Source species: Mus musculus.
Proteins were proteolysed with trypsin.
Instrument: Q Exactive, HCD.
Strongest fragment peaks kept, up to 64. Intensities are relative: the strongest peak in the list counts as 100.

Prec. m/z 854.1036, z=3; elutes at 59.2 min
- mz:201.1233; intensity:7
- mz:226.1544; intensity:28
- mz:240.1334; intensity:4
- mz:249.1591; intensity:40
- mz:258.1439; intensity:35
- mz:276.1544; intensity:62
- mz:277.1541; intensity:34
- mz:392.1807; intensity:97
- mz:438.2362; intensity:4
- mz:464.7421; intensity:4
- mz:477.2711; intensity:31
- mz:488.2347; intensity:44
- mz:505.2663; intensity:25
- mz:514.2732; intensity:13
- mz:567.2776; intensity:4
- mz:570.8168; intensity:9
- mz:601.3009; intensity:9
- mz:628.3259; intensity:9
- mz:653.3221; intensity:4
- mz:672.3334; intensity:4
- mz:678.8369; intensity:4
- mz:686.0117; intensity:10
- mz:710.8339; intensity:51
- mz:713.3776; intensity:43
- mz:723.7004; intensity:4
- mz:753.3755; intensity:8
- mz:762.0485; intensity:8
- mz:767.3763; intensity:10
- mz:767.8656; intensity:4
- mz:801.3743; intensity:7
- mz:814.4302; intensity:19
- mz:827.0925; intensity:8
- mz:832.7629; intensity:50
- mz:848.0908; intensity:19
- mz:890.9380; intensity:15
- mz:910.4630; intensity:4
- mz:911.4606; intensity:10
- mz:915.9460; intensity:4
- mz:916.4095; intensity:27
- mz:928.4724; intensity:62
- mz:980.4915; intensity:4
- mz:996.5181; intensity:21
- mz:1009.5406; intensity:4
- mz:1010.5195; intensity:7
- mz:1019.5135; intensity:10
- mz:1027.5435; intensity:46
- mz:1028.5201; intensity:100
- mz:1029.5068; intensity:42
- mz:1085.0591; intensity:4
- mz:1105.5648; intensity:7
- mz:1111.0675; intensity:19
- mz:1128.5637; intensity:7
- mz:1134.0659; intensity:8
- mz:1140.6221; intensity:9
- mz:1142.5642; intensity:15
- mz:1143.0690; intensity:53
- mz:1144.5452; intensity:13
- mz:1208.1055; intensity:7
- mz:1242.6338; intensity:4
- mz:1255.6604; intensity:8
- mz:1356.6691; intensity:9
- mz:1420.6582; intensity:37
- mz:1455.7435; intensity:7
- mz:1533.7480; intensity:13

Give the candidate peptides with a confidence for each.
{"YLDIPKM[+15.9949]LDAEDIVNTPKPDEK": 0.99}

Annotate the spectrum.
276.1544 = y2; 488.2347 = y4; 713.3776 = y6; 814.4302 = y7; 928.4724 = y8; 464.7421 = y8++; 1027.5435 = y9; 514.2732 = y9++; 1140.6221 = y10; 570.8168 = y10++; 1255.6604 = y11; 628.3259 = y11++; 1455.7435 = y13; 915.9460 = y16++; 1028.5201 = y18++; 1085.0591 = y19++; 1142.5642 = y20++; 762.0485 = y20+++; 277.1541 = b2; 392.1807 = b3; 505.2663 = b4; 1105.5648 = b9; 653.3221 = b11++; 1420.6582 = b12; 710.8339 = b12++; 1533.7480 = b13; 767.3763 = b13++; 1143.0690 = b20++; 258.1439 = y2-H2O; 910.4630 = y8-H2O; 1009.5406 = y9-H2O; 1010.5195 = y9-NH3; 996.5181 = y18-CH4SO++; 1019.5135 = y18-H2O++; 1356.6691 = b12-CH4SO; 1134.0659 = b20-H2O++; 249.1591 = a2; 477.2711 = a4; 832.7629 = p-CH4SO+++; 848.0908 = p-H2O+++; 226.1544 = internal PK; 438.2362 = internal PKPD; 567.2776 = internal PKPDE; 601.3009 = internal PKM[+15.9949]LD; 672.3334 = internal PKM[+15.9949]LDA